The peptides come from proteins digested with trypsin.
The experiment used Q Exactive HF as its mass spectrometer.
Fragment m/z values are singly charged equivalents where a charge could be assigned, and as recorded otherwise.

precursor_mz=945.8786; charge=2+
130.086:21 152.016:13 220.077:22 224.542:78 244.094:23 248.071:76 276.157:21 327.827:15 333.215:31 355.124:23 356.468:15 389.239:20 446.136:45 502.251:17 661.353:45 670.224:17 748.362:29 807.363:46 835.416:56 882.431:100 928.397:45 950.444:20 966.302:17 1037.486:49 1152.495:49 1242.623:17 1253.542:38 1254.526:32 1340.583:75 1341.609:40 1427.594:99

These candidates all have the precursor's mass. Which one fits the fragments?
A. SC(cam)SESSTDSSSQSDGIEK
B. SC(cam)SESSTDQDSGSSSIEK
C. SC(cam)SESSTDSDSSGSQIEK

SC(cam)SESSTDSDSSGSQIEK, choice C.

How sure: confident, 99%
Matched peaks: 130.09 y1-NH3; 220.08 a2; 248.07 b2; 276.16 y2; 389.24 y3; 446.14 b4-H2O; 661.35 y6; 835.42 y8; 950.44 y9; 1037.49 y10; 1152.50 y11; 1253.54 y12; 1340.58 y13; 1427.59 y14